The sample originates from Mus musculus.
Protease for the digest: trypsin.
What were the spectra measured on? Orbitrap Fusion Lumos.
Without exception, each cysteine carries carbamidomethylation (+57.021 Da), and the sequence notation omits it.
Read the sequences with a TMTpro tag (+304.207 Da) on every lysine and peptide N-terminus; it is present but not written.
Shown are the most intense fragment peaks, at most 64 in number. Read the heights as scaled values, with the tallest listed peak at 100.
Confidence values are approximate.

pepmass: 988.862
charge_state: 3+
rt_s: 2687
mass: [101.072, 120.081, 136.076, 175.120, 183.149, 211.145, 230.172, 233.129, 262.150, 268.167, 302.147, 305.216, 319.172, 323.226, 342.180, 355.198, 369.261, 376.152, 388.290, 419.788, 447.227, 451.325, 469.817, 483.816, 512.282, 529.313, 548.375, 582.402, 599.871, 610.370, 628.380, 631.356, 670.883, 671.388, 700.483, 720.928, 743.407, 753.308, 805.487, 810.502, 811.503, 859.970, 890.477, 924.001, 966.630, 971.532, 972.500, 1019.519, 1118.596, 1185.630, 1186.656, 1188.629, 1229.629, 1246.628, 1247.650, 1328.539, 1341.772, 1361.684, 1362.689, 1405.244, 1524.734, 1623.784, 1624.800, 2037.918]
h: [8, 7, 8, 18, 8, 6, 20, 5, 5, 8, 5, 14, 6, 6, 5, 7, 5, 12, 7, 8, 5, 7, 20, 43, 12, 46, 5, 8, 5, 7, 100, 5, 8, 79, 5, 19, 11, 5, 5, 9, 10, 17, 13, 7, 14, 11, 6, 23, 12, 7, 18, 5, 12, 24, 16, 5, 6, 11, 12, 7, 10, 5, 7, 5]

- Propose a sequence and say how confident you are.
  1) KTQPYDVYDQVEFDVPIGSR (very high, 99%)

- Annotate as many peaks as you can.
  {"y1": 175.120, "y2": 262.150, "y3": 319.172, "y5": 529.313, "y6": 628.380, "y7": 743.407, "y8": 890.477, "y9": 1019.519, "y10": 1118.596, "y11": 1246.628, "y12": 1361.684, "y13": 1524.734, "y14": 1623.784, "b1++": 369.261, "b2++": 419.788, "b3": 966.630, "b3++": 483.816, "b6": 1341.772, "b6++": 671.388, "b7++": 720.928, "b9++": 859.970, "b10++": 924.001, "y3-NH3": 302.147, "y5-NH3": 512.282, "y6-H2O": 610.370, "y11-NH3": 1229.629, "internal PI-CO": 183.149, "internal PI": 211.145, "internal PIG": 268.167, "internal PIGS": 355.198, "internal PYD": 376.152, "internal PYDVYD": 753.308, "immonium Q": 101.072, "immonium F": 120.081, "immonium Y": 136.076, "tag ion": 305.216, "y12 M+1": 1362.689, "y14 M+1": 1624.800}

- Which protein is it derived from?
  NADH dehydrogenase [ubiquinone] iron-sulfur protein 2, mitochondrial (Ndufs2, Q91WD5), residues 304 to 323.

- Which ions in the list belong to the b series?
  b1, b2, b3, b6, b7, b9 and b10.